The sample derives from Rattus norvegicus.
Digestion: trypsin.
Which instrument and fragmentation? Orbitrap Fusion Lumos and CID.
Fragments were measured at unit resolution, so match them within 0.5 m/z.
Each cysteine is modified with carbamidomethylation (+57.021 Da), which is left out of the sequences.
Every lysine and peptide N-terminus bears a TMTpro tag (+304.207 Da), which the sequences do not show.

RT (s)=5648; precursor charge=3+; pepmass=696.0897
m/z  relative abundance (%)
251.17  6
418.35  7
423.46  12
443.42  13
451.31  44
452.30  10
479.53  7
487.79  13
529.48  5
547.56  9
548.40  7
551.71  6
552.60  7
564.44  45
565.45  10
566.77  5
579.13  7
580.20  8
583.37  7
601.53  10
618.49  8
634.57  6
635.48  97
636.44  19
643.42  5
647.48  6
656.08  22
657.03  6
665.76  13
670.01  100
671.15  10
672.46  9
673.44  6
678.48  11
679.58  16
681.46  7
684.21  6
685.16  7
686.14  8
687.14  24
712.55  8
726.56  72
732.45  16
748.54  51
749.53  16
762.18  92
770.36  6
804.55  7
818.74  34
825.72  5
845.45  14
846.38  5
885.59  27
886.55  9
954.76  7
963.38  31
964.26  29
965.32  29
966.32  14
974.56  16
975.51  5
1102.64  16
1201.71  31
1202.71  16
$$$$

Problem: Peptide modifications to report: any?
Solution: None to report.

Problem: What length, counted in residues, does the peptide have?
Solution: 13 amino acid residues.

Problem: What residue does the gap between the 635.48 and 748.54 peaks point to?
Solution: For a gap of 113.06, the match is leucine or isoleucine (L/I), with residue mass 113.08.

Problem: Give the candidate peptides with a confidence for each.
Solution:
  LEANLEQVHLALK: firm

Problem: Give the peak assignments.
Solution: 451.31 y(1), 564.44 y(2), 635.48 y(3), 748.54 y(4), 885.59 y(5), 443.42 y(5)^2, 418.35 b(1), 732.45 b(4), 845.45 b(5), 423.46 b(5)^2, 974.56 b(6), 487.79 b(6)^2, 1102.64 b(7), 1201.71 b(8), 601.53 b(8)^2, 670.01 b(9)^2, 726.56 b(10)^2, 762.18 b(11)^2, 818.74 b(12)^2, 452.30 y(1) isotope, 565.45 y(2) isotope, 636.44 y(3) isotope, 749.53 y(4) isotope, 846.38 b(5) isotope, 886.55 y(5) isotope, 975.51 b(6) isotope, 1202.71 b(8) isotope

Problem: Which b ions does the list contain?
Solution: b1, b4, b5, b6, b7, b8, b9, b10, b11 and b12.

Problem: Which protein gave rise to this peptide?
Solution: Dysferlin (Dysf, A0A0G2K7B6), residues 718 to 730.

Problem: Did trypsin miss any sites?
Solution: Zero.

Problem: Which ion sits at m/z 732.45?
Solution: The signal at m/z 732.45 corresponds to b(4), namely the first 4 residues (LEAN), charge 1+.